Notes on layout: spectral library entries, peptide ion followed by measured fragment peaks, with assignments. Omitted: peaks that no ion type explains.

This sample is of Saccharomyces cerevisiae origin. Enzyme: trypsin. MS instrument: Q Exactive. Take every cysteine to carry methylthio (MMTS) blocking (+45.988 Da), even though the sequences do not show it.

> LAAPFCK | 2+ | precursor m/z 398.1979
70.066 18 immonium P
84.081 11 immonium K-NH3
86.097 100 immonium L/I
120.081 16 immonium F
129.102 15 y1-H2O+
130.086 3 y1-NH3+
147.112 6 y1+
157.133 13 a2+
185.128 12 b2+
217.134 2 internal PF-CO
245.128 3 internal PF
296.109 7 y2+
394.123 2 internal PFC
443.176 2 y3+
540.229 14 y4+
611.264 7 y5+
682.309 3 y6+
Probability correct: 0.99

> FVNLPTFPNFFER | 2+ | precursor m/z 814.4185
120.081 37 immonium F
171.112 3 internal PT-CO
175.118 11 y1+
181.097 4 internal PT-H2O
199.107 4 internal PT
200.138 14 internal NL-CO
214.117 5 internal VN
219.148 27 a2+
228.133 6 internal NL
247.143 30 b2+
361.186 61 b3+
446.274 5 a4+
474.270 3 b4+
577.782 4 y9++
792.366 3 y6-NH3+
809.391 20 y6+
956.459 7 y7+
1057.502 7 y8+
1136.552 4 y9-H2O+
1137.536 7 y9-NH3+
1154.558 100 y9+
1267.645 5 y10+
1381.682 7 y11+
Probability correct: 0.99

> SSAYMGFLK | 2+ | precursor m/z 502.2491
84.081 32 immonium K-NH3
86.097 100 immonium L/I
120.081 37 immonium F
129.102 80 y1-H2O+
130.086 27 y1-NH3+
136.075 68 immonium Y
147.076 50 a2+
147.112 33 y1+
157.061 32 b2-H2O+
175.071 36 b2+
228.097 28 b3-H2O+
242.186 9 y2-H2O+
246.107 7 b3+
260.196 30 y2+
336.136 11 internal MGF
407.263 8 y3+
464.285 23 y4+
595.325 46 y5+
758.386 44 y6+
829.423 34 y7+
Probability correct: 0.99

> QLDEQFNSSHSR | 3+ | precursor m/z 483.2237
101.071 31 a1+
102.055 28 immonium E
110.071 28 immonium H
120.081 100 immonium F
175.119 49 y1+
214.154 30 a2+
225.122 32 b2-NH3+
242.149 28 b2+
262.150 29 y2+
399.208 32 y3+
468.206 20 b4-H2O+
473.212 26 y8-NH3++
486.240 36 y4+
573.272 63 y5+
596.265 35 b5-H2O+
687.316 56 y6+
834.382 34 y7+
Probability correct: 0.99

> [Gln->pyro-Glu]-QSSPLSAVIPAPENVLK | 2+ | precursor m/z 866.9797
129.102 13 y1-H2O+
147.113 7 y1+
258.144 12 internal SAV
280.165 16 internal SPL-H2O
298.176 14 internal SPL
341.145 11 internal PEN
355.160 21 a4+
365.146 12 b4-H2O+
369.214 7 internal PLSA
383.155 53 b4+
440.214 17 internal PENV
473.307 13 y4+
496.239 100 b5+
553.296 9 internal PENVL
565.261 38 b6-H2O+
583.271 23 b6+
608.303 34 internal PAPENV
636.297 87 b7-H2O+
654.308 24 b7+
699.403 74 y6+
735.363 11 b8-H2O+
753.376 29 b8+
770.436 9 y7+
980.575 64 y9+
1079.648 27 y10+
1150.681 16 y11+
1237.719 20 y12+
Probability correct: 0.99